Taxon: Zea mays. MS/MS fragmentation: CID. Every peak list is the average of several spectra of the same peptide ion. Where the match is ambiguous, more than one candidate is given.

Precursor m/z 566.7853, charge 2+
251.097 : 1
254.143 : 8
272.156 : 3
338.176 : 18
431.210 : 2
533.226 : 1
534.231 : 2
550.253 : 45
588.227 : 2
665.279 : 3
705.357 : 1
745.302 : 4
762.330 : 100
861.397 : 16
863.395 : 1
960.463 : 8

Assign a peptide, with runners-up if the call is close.
ATVVPDPDYR, 99%

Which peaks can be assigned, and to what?
254.143 b3-H2O | 272.156 b3 | 338.176 y2 | 533.226 y4-NH3 | 550.253 y4 | 588.227 internal-PDPDY | 665.279 y5 | 745.302 y6-NH3 | 762.330 y6 | 861.397 y7 | 960.463 y8